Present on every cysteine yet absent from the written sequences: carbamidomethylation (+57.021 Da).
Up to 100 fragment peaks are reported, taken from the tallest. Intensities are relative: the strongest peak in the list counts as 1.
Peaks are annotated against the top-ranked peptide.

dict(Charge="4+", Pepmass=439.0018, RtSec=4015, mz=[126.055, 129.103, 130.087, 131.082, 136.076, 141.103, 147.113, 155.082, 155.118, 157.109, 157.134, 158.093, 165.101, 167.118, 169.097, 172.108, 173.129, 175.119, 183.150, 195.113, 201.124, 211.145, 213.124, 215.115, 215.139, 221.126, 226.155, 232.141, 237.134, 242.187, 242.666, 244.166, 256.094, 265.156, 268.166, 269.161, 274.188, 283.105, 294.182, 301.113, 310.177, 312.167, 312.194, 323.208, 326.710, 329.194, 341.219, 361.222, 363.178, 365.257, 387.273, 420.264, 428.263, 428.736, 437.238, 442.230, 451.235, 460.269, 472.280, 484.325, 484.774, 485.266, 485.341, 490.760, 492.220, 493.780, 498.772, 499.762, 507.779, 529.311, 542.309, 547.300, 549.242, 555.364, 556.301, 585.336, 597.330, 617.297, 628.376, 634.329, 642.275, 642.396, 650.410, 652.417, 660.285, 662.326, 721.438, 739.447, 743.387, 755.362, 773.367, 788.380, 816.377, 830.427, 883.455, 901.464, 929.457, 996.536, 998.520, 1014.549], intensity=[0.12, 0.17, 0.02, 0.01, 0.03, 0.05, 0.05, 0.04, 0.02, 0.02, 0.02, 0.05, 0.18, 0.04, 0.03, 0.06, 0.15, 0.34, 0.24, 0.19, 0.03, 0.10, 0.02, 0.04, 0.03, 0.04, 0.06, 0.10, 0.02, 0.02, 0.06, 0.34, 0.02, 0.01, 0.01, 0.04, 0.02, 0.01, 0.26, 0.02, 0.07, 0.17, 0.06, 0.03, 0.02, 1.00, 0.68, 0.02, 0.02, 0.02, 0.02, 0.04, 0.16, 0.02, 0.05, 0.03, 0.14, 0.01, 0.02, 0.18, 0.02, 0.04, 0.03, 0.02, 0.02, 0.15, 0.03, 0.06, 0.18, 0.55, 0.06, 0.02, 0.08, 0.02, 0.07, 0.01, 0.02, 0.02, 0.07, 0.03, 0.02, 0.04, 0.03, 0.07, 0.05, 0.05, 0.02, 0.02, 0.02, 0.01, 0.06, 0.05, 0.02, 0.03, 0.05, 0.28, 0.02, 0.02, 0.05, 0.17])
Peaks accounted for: internal PG 155.082, y1-H2O 157.109, y1-NH3 158.093, y3²⁺ 165.101, internal TV-CO 173.129, y1 175.119, internal IP-CO 183.150, internal TV 201.124, internal IP 211.145, y2-NH3 215.115, internal IT 215.139, y2 232.141, b2 242.187, y5²⁺ 265.156, internal PIT-H2O 294.182, y3-NH3 312.167, internal PIT 312.194, y3 329.194, y7-H2O²⁺ 361.222, y4 428.263, b8-H2O²⁺ 442.230, b8²⁺ 451.235, b9-H2O²⁺ 498.772, b9²⁺ 507.779, y5 529.311, b10²⁺ 556.301, y6 642.396, y7-H2O 721.438, y7 739.447, b7 830.427, b8-H2O 883.455, b8 901.464, b9-H2O 996.536, b9 1014.549
First choice: IKKEEDSAIPITVPGR
Assignment confidence: 99%
Other possibilities: none
Modifications: none; Molecular formula: C77H133N21O25; Calculated mass: 1751.9781 Da; Share of listed intensity explained: 55%; Protein: AT-rich interactive domain-containing protein 3A (ARID3A, Q99856); Species: Homo sapiens

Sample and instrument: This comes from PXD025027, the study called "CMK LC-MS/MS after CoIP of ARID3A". The sample was taken from Homo sapiens. Experimental condition: strain: CMK; health: myeloid leukemia of Down syndrome (cell line); extract: anti-ARID3A pull-down. The protease used was trypsin. Measured on Q Exactive HF (HCD).